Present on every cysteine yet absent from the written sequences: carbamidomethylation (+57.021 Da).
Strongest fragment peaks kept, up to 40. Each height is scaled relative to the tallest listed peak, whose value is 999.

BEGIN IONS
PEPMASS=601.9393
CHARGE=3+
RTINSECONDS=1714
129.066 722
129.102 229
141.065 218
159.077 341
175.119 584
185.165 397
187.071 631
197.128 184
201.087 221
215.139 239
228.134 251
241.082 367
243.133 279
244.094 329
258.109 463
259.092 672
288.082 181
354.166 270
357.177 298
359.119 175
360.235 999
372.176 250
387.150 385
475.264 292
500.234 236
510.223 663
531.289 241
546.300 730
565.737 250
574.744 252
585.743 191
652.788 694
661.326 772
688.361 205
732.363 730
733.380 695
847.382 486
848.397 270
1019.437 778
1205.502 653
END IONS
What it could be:
1. [+42.0106]-ESAGLAVDEADEEAAER	0.90
Modifications: acetylation on the N-terminus | Precursor mass error: +8.5 ppm | Matched intensity: 26% | Backbone bonds with an ion: 5 of 16 | Protein's organism: Phaeocystis antarctica
Ion assignments:
y1	175.119
b2-H2O	241.082
b2	259.092
b4	387.150
b5	500.234
y9²⁺	510.223
y12²⁺	652.788
y9	1019.437

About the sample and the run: Taxon: Phaeocystis antarctica. Protease for the digest: trypsin. The experiment used Q Exactive as its mass spectrometer.